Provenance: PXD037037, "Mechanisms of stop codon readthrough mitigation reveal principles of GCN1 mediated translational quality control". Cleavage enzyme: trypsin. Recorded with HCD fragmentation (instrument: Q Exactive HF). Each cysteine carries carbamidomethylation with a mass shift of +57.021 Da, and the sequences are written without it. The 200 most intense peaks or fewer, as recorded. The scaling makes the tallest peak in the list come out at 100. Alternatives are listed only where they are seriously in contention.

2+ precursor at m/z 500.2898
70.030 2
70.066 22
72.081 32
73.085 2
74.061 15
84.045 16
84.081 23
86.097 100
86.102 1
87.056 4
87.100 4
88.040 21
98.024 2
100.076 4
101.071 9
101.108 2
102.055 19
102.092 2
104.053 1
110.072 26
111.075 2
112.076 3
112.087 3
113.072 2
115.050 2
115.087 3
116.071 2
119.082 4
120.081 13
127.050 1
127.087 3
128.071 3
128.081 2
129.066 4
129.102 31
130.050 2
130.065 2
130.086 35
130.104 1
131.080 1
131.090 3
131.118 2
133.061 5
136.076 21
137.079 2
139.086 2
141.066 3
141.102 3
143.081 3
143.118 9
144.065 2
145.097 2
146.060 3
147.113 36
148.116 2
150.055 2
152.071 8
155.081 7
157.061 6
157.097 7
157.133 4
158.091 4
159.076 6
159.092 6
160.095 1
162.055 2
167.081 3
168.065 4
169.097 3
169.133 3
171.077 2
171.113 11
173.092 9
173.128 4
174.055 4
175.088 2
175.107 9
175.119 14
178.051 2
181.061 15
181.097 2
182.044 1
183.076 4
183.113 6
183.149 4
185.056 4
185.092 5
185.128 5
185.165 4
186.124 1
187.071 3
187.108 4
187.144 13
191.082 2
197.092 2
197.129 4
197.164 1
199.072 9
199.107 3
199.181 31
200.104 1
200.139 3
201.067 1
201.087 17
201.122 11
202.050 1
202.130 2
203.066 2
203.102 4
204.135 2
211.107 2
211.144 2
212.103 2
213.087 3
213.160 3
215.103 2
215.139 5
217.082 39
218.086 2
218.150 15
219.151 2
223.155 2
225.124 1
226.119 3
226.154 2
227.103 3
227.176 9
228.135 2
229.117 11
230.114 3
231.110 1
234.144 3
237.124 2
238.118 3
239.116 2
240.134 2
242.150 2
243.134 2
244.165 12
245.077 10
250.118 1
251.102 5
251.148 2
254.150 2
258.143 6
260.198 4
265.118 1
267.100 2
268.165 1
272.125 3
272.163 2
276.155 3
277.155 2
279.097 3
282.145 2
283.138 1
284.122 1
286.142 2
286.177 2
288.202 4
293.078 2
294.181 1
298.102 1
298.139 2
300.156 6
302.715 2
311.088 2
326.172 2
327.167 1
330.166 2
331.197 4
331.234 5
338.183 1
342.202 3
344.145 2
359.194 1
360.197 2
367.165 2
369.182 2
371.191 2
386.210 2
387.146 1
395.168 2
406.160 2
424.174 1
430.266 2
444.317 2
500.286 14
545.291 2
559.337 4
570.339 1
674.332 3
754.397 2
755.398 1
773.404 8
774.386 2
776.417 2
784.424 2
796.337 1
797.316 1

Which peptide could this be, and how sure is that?
LIVEDVSPK 98%

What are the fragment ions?
y1 at 147.113 | y2 at 244.165 | y3 at 331.197 | y4 at 430.266 | y5 at 545.291 | y6 at 674.332 | y7 at 773.404 | b2 at 227.176 | y1-H2O at 129.102 | y1-NH3 at 130.086 | y2-H2O at 226.154 | a2 at 199.181 | p 2+ at 500.286 | IVE internal at 342.202 | VED internal at 344.145 | imm P at 70.066 | imm V at 72.081 | imm E-H2O at 84.045 | imm K-NH3 at 84.081 | imm L/I at 86.097 | imm D at 88.040 | imm K at 101.108 | imm E at 102.055 | imm V M+1 at 73.085 | imm L/I M+1 at 87.100 | y1-NH3 M+1 at 131.090 | y1 M+1 at 148.116